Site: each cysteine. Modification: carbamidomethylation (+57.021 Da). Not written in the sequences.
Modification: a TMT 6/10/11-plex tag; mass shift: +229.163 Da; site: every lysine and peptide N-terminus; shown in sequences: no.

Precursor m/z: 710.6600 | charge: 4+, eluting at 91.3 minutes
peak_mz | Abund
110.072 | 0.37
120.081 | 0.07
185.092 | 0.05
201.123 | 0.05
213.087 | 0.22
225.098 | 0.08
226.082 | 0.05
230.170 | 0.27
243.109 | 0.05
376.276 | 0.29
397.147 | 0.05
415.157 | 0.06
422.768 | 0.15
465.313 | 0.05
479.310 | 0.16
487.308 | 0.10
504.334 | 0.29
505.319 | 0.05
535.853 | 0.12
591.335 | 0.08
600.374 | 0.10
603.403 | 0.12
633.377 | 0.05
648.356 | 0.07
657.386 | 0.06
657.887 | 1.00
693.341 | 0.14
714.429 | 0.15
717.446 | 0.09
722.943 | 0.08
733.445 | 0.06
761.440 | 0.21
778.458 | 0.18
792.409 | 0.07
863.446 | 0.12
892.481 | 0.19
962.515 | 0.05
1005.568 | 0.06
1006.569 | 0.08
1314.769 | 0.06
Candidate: KQELIEDLQPDINQNVQK
Assignment confidence: almost certain
PTMs: only the fixed ones
Cleavages seen: 11 of 17
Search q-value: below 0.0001
Protein: Protein Hook homolog 1 (HOOK1, Q9UJC3)
Residues: 567-584
Order not fixed by the main ion series: K1-E3, P10-Q14
Ion assignments:
185.092,int(PD-CO)
213.087,int(PD)
230.170,intact tag
243.109,int(NQ)
376.276,y1
422.768,b3^2+
479.310,b4^2+
487.308,y2-NH3
504.334,y2
535.853,b5^2+
600.374,b6^2+
603.403,y3
657.887,b7^2+
714.429,b8^2+
717.446,y4
778.458,b9^2+
1314.769,b7

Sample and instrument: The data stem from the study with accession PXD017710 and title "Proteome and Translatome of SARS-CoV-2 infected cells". Organism of origin: Homo sapiens. Experimental condition: run type: fraction series; material: cells; fraction: 4. Digestion of the proteins employed trypsin. MS instrument: Q Exactive HF | fragmentation: HCD.